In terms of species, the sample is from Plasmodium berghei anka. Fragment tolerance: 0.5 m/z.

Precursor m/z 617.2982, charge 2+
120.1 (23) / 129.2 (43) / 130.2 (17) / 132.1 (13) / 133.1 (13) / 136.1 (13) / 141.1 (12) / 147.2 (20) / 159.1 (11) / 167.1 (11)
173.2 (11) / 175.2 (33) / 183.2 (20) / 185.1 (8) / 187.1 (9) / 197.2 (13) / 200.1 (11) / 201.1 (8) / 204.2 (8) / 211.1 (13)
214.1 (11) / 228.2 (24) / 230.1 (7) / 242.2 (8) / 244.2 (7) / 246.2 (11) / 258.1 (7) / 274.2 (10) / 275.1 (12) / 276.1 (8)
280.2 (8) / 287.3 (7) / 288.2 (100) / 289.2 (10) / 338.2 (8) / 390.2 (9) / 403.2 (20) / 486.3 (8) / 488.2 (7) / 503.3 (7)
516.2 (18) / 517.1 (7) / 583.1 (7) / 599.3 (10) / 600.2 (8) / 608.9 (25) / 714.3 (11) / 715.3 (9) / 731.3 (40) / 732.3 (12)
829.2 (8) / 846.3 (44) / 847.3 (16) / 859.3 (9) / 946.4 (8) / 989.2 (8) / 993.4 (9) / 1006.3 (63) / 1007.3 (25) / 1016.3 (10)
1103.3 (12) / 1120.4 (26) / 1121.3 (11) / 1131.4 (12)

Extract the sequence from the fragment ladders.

A neutral mass of 1232.582 Da follows from the precursor at m/z 617.2982 with charge 2+.

y series, read from the C-terminus, starting from water plus a proton (19.018):
y1 175.2: +156.2 = R
y2 288.2: +113.0 = L/I
y3 403.2: +115.0 = D
y4 516.2: +113.0 = L/I
y6 731.3: +215.1 = a gap (could be K/Q + S, or N + T, in either order)
y7 846.3: +115.0 = D
y8 1006.3: +160.0 = C(+57.02)
y9 1120.4: +114.1 = N
MH+ exceeds the last y ion by 113.2, corresponding to L/I

b ions read from the N-terminal end; the starting point is a proton (1.007):
b2 228.2: +227.2 = a gap (could be A + R, or K/Q + V, or L/I + N, in either order)
b4 503.3: +275.1 = a gap (could be C(+57.02) + D, or F + K/Q, or K/Q + M(+15.99), in either order)
b 946.4: +443.1 = an open gap
From the last b ion up to MH+ less water: 269.2 = a gap (could be L/I + R, in either order)

Together the steps give LNC(+57.02)D(215.1 Da)LDLR, with each open stretch written as its mass. Each L may be isoleucine.

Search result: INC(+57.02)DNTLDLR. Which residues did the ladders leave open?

215.1 = NT (calculated 215.091)
Its calculated mass is 1232.582 Da, and the precursor gives 1232.582.

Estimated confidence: almost certain
Fragment ions: 175.2 y(1), 200.1 a(2), 211.1 b(2)-NH3, 228.2 b(2), 288.2 y(2), 403.2 y(3), 486.3 b(4)-NH3, 503.3 b(4), 516.2 y(4), 517.1 y(4) 13C, 599.3 y(5)-H2O or b(5)-H2O, 714.3 y(6)-NH3, 731.3 y(6), 732.3 y(6) 13C, 829.2 y(7)-NH3, 846.3 y(7), 847.3 y(7) 13C, 946.4 b(8), 1006.3 y(8), 1007.3 y(8) 13C, 1103.3 y(9)-NH3, 1120.4 y(9), 1121.3 y(9) 13C